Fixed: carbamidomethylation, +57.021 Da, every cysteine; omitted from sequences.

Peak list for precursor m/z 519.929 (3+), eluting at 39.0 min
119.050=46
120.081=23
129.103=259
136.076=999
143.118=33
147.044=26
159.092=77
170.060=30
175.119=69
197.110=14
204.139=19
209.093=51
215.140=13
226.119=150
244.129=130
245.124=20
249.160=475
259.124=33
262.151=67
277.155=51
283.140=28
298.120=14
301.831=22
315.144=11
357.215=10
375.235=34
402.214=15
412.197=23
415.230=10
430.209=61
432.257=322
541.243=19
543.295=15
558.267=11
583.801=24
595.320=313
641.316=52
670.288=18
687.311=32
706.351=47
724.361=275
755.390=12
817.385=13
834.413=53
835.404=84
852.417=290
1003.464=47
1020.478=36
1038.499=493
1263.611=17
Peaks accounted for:
136.08	imm(Y)
1038.50	y8
249.16	a2
432.26	y4
595.32	y5
852.42	y7
724.36	y6
244.13	internal-DK
159.09	imm(W)
175.12	y1
262.15	y2
430.21	internal-DKW
834.41	b6
641.32	y10²⁺
277.16	b2
706.35	b5
375.24	y3
583.80	y9²⁺
245.12	y2-NH3
1263.61	y10-H2O
543.30	internal-IDKW
817.39	b6-NH3
558.27	internal-DKWQ
315.14	internal-WQ
415.23	y4-NH3
357.22	internal-IDK
Peptide matches: {"YIDKWQEYGISR": "firm, 99%"}
Modifications: none
Chemical formula: C72H104N18O21
Calculated monoisotopic mass: 1556.7623 Da
Intensity explained: 79%
Bond coverage: 10 of 11
Protein's organism: Sordaria macrospora
Neutral mass: 1556.765 Da
Termini: one end was not made by the enzyme
Stretches of unproven order: Y1-I2

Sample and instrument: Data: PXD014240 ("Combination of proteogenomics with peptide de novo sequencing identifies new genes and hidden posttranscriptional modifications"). The biological source of the sample is Sordaria macrospora. The sample: strain: R19027 (wild type); genotype: wild type; genome: PRJNA391581; material: mycelium; time: 7 days; medium: BMM liquid medium; method: trypsin digestion, pH 8. Proteolysis was carried out with trypsin.